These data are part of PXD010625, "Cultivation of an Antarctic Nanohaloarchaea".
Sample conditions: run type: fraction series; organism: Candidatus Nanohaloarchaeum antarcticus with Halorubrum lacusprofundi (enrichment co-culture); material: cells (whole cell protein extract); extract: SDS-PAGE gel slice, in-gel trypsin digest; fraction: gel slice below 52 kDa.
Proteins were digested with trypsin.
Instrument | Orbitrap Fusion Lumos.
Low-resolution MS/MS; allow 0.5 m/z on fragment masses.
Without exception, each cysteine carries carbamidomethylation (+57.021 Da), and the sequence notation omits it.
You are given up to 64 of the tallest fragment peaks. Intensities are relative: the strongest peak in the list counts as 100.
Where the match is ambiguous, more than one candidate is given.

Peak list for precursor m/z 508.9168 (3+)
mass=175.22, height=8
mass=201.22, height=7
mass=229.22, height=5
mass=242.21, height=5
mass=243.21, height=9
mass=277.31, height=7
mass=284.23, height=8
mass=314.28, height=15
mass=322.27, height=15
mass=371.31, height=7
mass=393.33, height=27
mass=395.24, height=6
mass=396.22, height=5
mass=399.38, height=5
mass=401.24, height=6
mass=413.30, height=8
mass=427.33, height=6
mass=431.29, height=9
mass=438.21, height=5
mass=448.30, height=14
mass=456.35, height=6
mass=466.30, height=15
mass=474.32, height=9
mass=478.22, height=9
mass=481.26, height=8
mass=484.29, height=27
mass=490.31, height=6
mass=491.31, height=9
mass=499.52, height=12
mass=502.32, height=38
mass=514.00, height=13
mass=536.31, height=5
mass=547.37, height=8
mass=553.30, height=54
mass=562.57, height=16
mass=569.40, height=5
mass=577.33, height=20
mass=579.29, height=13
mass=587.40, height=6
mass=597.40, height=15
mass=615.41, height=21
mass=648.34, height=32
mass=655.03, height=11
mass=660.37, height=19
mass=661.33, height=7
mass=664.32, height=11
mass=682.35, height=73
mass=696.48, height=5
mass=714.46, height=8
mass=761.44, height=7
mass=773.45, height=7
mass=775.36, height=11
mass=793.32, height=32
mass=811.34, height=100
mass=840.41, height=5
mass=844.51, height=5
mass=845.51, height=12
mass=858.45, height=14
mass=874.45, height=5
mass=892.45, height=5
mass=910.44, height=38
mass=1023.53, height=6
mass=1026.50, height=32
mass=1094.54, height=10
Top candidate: STIEAIVEECAFR, 99%
Modified residues: only the fixed ones
Elemental formula: C65H105N17O23S
Precursor error: -0.3 ppm
Cleavages seen: 9 of 12
Precursor neutral mass: 1523.729 Da
Assignments:
- y1, 175.22
- y4^2, 277.31
- b3-18, 284.23
- y2, 322.27
- y3, 393.33
- b4-18 or b8-18^2, 413.30
- b4, 431.29
- a5, 474.32
- b5-18, 484.29
- b5, 502.32
- y4-17, 536.31
- y4, 553.30
- b6-18, 597.40
- b6, 615.41
- y5-18, 664.32
- y5, 682.35
- b7-18, 696.48
- b7, 714.46
- y6, 811.34
- y7-18, 892.45
- y7, 910.44
- y8, 1023.53
- y9, 1094.54